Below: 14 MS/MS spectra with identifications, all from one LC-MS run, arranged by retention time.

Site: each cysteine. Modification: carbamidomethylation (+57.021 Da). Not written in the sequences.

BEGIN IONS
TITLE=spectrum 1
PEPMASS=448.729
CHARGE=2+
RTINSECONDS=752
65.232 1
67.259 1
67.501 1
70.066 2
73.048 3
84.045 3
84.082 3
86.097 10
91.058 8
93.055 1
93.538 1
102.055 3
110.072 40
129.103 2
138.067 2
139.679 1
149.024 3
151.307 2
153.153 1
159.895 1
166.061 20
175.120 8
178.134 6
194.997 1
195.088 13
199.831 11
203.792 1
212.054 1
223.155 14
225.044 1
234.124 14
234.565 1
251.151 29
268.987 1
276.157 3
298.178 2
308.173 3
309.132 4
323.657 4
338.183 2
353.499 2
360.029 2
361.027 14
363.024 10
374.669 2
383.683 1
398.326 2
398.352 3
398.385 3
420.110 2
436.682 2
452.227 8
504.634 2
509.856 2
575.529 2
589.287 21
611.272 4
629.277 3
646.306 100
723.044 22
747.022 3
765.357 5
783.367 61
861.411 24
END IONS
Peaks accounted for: 175.120 (y1), 338.183 (y2), 452.227 (y3), 589.287 (y4), 646.306 (y5), 323.657 (y5^2), 783.367 (y6), 251.151 (b2), 308.173 (b3), 629.277 (y5-17), 223.155 (a2), 195.088 (int. HG), 309.132 (int. GHN), 86.097 (imm L/I), 110.072 (imm H)
Possible sequences:
* LHGHNYR (near certain, 99%)
From protein: 6-carboxy-5,6,7,8-tetrahydropterin synthase (queD, A0A0B7GTC4); Neutral mass: 895.443 Da

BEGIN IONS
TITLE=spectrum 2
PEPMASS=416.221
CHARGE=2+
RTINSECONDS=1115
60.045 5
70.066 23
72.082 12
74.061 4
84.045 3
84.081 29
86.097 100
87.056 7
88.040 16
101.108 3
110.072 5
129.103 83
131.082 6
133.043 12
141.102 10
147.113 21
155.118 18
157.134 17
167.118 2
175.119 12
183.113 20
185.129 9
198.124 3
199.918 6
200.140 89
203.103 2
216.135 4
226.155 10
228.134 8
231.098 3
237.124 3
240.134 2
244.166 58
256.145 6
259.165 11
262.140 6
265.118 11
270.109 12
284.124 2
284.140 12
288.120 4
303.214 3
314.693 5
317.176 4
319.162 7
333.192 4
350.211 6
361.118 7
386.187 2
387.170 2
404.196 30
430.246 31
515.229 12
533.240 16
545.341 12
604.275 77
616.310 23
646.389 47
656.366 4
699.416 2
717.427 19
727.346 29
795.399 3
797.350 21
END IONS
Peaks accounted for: 147.113 (y1), 333.192 (y2), 430.246 (y3), 616.310 (y5), 216.135 (b2), 129.103 (y1-18), 198.124 (b2-18), 60.045 (a1), 70.066 (imm P), 84.045 (imm E-18), 84.081 (imm K-17), 101.108 (imm K)
Possible sequences:
* SKGEPWK (very likely, 90%)
From protein: FAD:protein FMN transferase (apbE, A0A0B7GS75); Neutral mass: 830.427 Da

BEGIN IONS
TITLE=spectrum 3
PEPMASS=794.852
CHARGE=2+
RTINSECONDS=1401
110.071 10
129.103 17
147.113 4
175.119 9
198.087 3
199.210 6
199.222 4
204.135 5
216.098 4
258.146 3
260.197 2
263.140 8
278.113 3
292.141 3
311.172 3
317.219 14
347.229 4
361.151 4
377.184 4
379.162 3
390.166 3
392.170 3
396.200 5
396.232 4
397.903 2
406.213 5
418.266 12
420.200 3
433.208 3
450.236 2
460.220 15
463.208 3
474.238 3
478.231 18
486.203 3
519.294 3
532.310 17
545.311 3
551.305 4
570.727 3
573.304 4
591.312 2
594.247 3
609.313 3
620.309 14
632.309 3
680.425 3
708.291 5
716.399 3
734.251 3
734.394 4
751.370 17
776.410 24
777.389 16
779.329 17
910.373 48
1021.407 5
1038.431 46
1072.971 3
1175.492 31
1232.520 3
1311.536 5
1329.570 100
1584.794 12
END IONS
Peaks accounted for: 175.119 (y1), 392.170 (y3), 463.208 (y4), 594.247 (y5), 708.291 (y6), 779.329 (y7), 390.166 (y7^2), 910.373 (y8), 1038.431 (y9), 1175.492 (y10), 1232.520 (y11), 1329.570 (y12), 1021.407 (y9-17), 396.200 (b4-18), 292.141 (int. PGH), 420.200 (int. PGHQ), 110.071 (imm H)
Possible sequences:
* MKPGHQMANMAGCR (near certain, 99%)
From protein: L-ascorbate 6-phosphate lactonase (ulaG, A0A0B7GSZ2); Neutral mass: 1587.689 Da

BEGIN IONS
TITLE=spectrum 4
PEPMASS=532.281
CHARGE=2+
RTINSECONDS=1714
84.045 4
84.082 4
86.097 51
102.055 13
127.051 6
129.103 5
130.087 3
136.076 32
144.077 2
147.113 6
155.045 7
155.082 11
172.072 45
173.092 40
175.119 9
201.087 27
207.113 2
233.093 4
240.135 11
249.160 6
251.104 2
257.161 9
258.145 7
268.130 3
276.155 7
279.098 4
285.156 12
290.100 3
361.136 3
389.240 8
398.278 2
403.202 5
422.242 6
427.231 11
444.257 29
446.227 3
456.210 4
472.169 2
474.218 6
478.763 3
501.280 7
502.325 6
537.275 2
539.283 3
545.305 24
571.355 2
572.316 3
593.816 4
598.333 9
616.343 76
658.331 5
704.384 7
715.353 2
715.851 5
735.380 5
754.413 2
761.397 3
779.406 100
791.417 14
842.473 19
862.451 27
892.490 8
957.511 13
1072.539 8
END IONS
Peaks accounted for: 175.119 (y1), 444.257 (y4), 545.305 (y5), 616.343 (y6), 779.406 (y7), 892.490 (y8), 172.072 (b2), 285.156 (b3), 427.231 (y4-17), 598.333 (y6-18), 761.397 (y7-18), 155.045 (b2-17), 268.130 (b3-17), 144.077 (a2), 257.161 (a3), 155.082 (int. AT-18), 173.092 (int. AT), 86.097 (imm L/I), 136.076 (imm Y)
Possible sequences:
* GNIYATPATR (near certain, 99%)
Neutral mass: 1062.547 Da
Probably mixed in: AEASSDLIEK/2 at m/z 531.77, with 147.113 (y1), 201.087 (b2), 276.155 (y2), 389.240 (y3), 502.325 (y4), 704.384 (y6), 791.417 (y7), 862.451 (y8)

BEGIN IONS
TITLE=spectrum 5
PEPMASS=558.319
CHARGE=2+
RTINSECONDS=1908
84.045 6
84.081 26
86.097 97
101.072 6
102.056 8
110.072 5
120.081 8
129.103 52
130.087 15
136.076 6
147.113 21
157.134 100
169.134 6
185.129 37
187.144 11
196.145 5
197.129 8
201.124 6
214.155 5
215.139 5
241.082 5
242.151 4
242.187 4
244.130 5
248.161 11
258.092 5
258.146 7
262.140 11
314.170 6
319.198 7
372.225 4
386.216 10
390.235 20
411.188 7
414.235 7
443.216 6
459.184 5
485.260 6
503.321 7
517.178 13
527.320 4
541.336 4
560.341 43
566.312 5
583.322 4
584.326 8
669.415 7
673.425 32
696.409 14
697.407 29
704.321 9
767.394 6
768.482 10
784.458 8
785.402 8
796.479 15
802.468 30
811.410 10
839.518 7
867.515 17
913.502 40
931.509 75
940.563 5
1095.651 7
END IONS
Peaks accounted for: 147.113 (y1), 262.140 (y2), 390.235 (y3), 503.321 (y4), 560.341 (y5), 673.425 (y6), 802.468 (y7), 931.509 (y8), 185.129 (b2), 314.170 (b3), 443.216 (b4), 129.103 (y1-18), 130.087 (y1-17), 244.130 (y2-18), 372.225 (y3-18), 784.458 (y7-18), 913.502 (y8-18), 157.134 (a2), 242.187 (int. LK), 414.235 (int. GLKD), 485.260 (int. IEEL), 84.045 (imm E-18), 84.081 (imm K-17), 86.097 (imm L/I), 102.056 (imm E)
Possible sequences:
* AIEELGLKDK (near certain, 99%)
From protein: Periplasmic binding protein domain-containing protein (TPHV1_210032, A0A0B7GT29); Neutral mass: 1114.623 Da

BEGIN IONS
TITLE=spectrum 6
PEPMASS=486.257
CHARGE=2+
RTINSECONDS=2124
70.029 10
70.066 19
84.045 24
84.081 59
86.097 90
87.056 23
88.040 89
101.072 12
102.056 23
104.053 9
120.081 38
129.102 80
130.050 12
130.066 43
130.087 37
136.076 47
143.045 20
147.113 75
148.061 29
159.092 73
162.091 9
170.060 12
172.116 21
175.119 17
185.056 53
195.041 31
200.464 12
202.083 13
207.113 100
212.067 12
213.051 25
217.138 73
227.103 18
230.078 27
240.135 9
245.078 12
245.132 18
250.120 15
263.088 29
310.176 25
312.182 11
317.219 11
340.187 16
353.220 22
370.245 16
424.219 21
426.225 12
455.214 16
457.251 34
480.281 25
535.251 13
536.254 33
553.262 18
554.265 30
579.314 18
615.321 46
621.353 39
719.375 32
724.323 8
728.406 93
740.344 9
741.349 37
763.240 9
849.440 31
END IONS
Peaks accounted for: 148.061 (y1), 263.088 (y2), 370.245 (b3), 130.050 (y1-18), 245.078 (y2-18), 240.135 (b2-17), 353.220 (b3-17), 579.314 (b5-17), 101.072 (a1), 70.066 (imm P), 84.045 (imm E-18), 84.081 (imm K-17), 86.097 (imm L/I), 88.040 (imm D), 102.056 (imm E)
Possible sequences:
* QKIPEIDE (very likely, 90%)
From protein: Arginine repressor (argR, A0A7H8VSL6); Neutral mass: 970.499 Da

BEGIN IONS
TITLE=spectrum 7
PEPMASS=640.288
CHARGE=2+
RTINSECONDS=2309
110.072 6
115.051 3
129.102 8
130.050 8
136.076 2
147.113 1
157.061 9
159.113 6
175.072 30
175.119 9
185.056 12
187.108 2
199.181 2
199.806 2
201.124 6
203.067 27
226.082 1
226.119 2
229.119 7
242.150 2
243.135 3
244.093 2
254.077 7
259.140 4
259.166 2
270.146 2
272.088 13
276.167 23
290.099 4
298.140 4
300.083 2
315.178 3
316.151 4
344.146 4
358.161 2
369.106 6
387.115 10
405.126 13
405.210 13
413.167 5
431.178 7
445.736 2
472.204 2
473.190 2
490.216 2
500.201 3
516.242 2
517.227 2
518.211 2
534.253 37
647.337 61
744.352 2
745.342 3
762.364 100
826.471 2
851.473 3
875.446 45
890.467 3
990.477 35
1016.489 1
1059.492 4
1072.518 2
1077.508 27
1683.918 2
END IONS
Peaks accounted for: 175.119 (y1), 276.167 (y2), 405.210 (y3), 534.253 (y4), 647.337 (y5), 762.364 (y6), 875.446 (y7), 990.477 (y8), 1077.508 (y9), 203.067 (b2), 290.099 (b3), 405.126 (b4), 518.211 (b5), 259.140 (y2-17), 516.242 (y4-18), 517.227 (y4-17), 744.352 (y6-18), 745.342 (y6-17), 1059.492 (y9-18), 185.056 (b2-18), 272.088 (b3-18), 387.115 (b4-18), 500.201 (b5-18), 175.072 (a2), 490.216 (a5), 201.124 (int. DL-28), 229.119 (int. DL), 243.135 (int. IE), 298.140 (int. SDL-18), 316.151 (int. SDL), 344.146 (int. DLD), 358.161 (int. DIE), 431.178 (int. SDLD)
Possible sequences:
* DSSDLDIEETR (near certain, 99%)
From protein: MotB (motB, Q56332); Neutral mass: 1278.561 Da

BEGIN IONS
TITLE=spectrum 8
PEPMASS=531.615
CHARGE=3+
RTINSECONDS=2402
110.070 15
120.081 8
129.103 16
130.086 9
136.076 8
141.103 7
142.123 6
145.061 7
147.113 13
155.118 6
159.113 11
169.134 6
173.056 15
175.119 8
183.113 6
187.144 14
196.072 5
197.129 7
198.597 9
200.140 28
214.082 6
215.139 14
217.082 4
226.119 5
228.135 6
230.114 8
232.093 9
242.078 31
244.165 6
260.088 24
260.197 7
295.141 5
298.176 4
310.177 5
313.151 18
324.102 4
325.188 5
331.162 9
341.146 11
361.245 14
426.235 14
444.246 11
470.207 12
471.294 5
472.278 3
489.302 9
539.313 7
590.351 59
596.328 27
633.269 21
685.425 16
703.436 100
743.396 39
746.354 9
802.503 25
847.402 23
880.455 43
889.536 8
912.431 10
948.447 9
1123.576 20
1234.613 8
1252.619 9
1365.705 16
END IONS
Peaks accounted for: 175.119 (y1), 596.328 (y5), 743.396 (y6), 880.455 (y7), 1123.576 (y10), 1252.619 (y11), 1365.705 (y12), 228.135 (b2), 1234.613 (y11-18), 200.140 (a2), 110.070 (imm H), 120.081 (imm F)
Possible sequences:
* NLLESGVHFGHQVR (near certain, 99%)
From protein: Small ribosomal subunit protein uS2 (rpsB, A0A0B7GX46); Neutral mass: 1591.823 Da
Probably mixed in: DGSVLTQTIK/2 at m/z 531.30, with 147.113 (y1), 173.056 (b2), 260.088 (b3), 260.197 (y2), 361.245 (y3), 489.302 (y4), 590.351 (y5), 703.436 (y6), 802.503 (y7), 889.536 (y8)

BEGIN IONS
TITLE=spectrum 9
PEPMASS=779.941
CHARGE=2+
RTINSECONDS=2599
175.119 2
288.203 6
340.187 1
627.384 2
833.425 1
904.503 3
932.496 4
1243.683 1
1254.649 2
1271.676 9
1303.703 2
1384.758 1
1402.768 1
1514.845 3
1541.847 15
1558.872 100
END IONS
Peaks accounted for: 175.119 (y1), 288.203 (y2), 627.384 (y5), 1303.703 (y12), 1402.768 (y13), 833.425 (b8), 932.496 (b9), 1271.676 (b12), 1384.758 (b13), 1254.649 (b12-17), 904.503 (a9), 1243.683 (a12), 1558.872 (precursor)
Possible sequences:
* RVGGATYQVPIEIR (very likely, 90%)
Neutral mass: 1557.867 Da

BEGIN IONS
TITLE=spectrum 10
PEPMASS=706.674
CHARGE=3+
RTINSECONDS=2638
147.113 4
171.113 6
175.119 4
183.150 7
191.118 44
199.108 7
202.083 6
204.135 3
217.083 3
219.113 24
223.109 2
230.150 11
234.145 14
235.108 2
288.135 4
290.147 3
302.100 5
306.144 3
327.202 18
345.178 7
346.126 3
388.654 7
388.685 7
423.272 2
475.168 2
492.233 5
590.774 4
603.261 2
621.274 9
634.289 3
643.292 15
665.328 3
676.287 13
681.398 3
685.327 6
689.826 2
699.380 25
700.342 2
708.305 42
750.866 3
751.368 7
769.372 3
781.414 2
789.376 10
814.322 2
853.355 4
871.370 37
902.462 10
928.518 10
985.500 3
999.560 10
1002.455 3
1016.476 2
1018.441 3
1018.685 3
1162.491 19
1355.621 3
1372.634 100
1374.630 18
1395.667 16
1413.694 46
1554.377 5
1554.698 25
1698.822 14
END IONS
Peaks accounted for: 147.113 (y1), 234.145 (y2), 492.233 (y4), 621.274 (y5), 708.305 (y6), 871.370 (y7), 1018.441 (y8), 1162.491 (y10), 1372.634 (y12), 750.866 (y13^2), 1698.822 (y15), 219.113 (b2), 306.144 (b3), 345.178 (y3-18), 603.261 (y5-18), 853.355 (y7-18), 288.135 (b3-18), 191.118 (a2), 171.113 (int. IG), 199.108 (int. PT), 202.083 (int. SN), 217.083 (int. SE), 230.150 (int. TK), 235.108 (int. FS), 327.202 (int. PTK), 346.126 (int. SEE), 475.168 (int. SEEE), 665.328 (int. PIGSFY)
Possible sequences:
* AFSNPTKPIGSFYSEEESK (near certain, 99%)
From protein: Carbamate kinase (yqeA, A0A0B7GV03); Neutral mass: 2117.000 Da

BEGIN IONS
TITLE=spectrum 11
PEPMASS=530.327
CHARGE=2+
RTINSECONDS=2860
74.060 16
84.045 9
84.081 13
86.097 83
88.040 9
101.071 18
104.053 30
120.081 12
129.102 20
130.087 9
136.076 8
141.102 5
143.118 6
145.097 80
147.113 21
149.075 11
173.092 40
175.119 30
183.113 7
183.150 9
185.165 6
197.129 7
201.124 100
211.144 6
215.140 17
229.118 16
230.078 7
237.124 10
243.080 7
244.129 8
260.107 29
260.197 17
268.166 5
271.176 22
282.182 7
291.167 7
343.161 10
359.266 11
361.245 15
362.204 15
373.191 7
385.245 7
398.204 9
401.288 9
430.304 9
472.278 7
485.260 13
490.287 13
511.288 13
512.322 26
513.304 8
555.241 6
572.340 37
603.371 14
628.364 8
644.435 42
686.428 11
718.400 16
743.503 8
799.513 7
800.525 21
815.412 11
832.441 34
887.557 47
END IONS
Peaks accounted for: 147.113 (y1), 260.197 (y2), 359.266 (y3), 430.304 (y4), 644.435 (y6), 743.503 (y7), 800.525 (y8), 887.557 (y9), 173.092 (b2), 129.102 (y1-18), 130.087 (y1-17), 398.204 (b5-18), 511.288 (b6-18), 74.060 (a1), 145.097 (a2), 244.129 (int. SGV), 385.245 (int. VITA), 84.081 (imm K-17), 86.097 (imm L/I)
Possible sequences:
* TASGVITAVLK (near certain, 99%)
Neutral mass: 1058.639 Da
Probably mixed in: DLNDIETLK/2 at m/z 530.78, with 229.118 (b2), 343.161 (b3), 361.245 (y3), 490.287 (y4), 603.371 (y5), 718.400 (y6), 832.441 (y7)

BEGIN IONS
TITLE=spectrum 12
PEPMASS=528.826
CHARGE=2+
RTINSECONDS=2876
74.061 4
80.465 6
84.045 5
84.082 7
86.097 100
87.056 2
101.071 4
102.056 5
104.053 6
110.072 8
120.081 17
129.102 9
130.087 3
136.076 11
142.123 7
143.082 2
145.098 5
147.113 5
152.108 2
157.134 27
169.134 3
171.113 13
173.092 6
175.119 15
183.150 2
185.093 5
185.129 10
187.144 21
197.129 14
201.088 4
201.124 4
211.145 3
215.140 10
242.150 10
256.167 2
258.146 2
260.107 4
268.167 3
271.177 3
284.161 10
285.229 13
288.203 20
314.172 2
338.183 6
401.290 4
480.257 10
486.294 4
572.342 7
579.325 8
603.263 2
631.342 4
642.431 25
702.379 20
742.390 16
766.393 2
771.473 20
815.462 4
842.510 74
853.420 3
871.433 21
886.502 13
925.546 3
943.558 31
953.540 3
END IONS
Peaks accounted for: 175.119 (y1), 288.203 (y2), 401.290 (y3), 642.431 (y5), 771.473 (y6), 842.510 (y7), 943.558 (y8), 215.140 (b2), 271.177 (y2-17), 925.546 (y8-18), 197.129 (b2-18), 268.167 (b3-18), 187.144 (a2), 145.098 (int. TA-28), 173.092 (int. TA), 201.088 (int. AE), 242.150 (int. LQ), 74.061 (imm T), 84.045 (imm E-18), 86.097 (imm L/I), 101.071 (imm Q), 102.056 (imm E)
Possible sequences:
* ITAELQIIR (near certain, 99%)
From protein: DNA 3'-5' helicase (FUT82_10320, A0A0B7GW50); Neutral mass: 1055.637 Da
Probably mixed in: AIEYVTFGR/2 at m/z 528.28, with 185.129 (b2), 314.172 (b3), 480.257 (y4), 579.325 (y5), 742.390 (y6), 871.433 (y7)

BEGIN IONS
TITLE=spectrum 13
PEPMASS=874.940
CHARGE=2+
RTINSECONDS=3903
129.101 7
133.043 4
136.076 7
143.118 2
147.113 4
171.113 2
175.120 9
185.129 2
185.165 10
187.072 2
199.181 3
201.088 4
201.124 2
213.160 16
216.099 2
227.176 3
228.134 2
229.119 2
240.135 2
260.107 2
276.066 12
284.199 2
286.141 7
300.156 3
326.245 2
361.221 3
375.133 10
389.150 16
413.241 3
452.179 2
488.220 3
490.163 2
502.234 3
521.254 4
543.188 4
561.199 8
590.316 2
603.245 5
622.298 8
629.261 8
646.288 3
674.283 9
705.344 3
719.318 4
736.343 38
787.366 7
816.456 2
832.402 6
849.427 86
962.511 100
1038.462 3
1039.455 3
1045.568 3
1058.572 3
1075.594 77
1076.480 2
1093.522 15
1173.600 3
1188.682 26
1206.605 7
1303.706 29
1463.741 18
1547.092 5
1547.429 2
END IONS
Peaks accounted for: 175.120 (y1), 361.221 (y3), 521.254 (y4), 622.298 (y5), 736.343 (y6), 849.427 (y7), 962.511 (y8), 1075.594 (y9), 1188.682 (y10), 1303.706 (y11), 1463.741 (y12), 187.072 (b2), 286.141 (b3), 561.199 (b5), 674.283 (b6), 787.366 (b7), 719.318 (y6-17), 832.402 (y7-17), 1058.572 (y9-17), 543.188 (b5-18), 646.288 (a6), 199.181 (int. LL-28), 201.124 (int. DL-28), 216.099 (int. NT), 227.176 (int. LL), 228.134 (int. IN), 229.119 (int. DL), 260.107 (int. VC), 276.066 (int. CD), 375.133 (int. DVC), 389.150 (int. CDL), 488.220 (int. VCDL), 490.163 (int. DVCD), 502.234 (int. CDLL), 133.043 (imm C(cam))
Possible sequences:
* ADVCDLLIINTCSVR (near certain, 99%)
From protein: tRNA-2-methylthio-N(6)-dimethylallyladenosine synthase (miaB, A0A0B7GV77); Neutral mass: 1747.865 Da

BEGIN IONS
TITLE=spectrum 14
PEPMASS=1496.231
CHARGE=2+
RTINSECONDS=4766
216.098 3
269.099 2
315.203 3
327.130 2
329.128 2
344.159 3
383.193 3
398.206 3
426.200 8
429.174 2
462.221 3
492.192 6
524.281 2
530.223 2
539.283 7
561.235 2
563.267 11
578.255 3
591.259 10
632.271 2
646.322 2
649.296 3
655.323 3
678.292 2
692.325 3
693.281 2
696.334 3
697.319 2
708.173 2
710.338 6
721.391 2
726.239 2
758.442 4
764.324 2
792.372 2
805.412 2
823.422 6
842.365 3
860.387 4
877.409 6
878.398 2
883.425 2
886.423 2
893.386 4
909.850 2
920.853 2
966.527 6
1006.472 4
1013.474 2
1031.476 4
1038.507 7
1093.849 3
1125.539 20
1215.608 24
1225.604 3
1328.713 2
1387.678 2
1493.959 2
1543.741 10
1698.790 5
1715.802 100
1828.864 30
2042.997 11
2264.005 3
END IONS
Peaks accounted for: 462.221 (y4), 563.267 (y5), 710.338 (y6), 823.422 (y7), 1038.507 (y9), 1125.539 (y10), 1387.678 (y12), 1715.802 (y15), 1828.864 (y16), 2042.997 (y18), 578.255 (b5), 649.296 (b6), 764.324 (b7), 877.409 (b8), 692.325 (y6-18), 805.412 (y7-18), 1698.790 (y15-17), 561.235 (b5-17), 632.271 (b6-17), 860.387 (b8-17), 1031.476 (b10-18), 216.098 (int. TN), 329.128 (int. PAC), 344.159 (int. TNQ), 429.174 (int. NQAD), 492.192 (int. PACY), 591.259 (int. PACYV), 678.292 (int. PACYVS)
Possible sequences:
* AYTNQADLATLLPACYVSSQLFTAEDK as its M+1 isotope (very likely, 90%)
Neutral mass: 2990.447 Da (M+1 peak)

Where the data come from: Sample conditions: organism: Treponema phagedenis; material: cell pellet. The proteins underwent trypsin digestion. Instrument used: Q Exactive.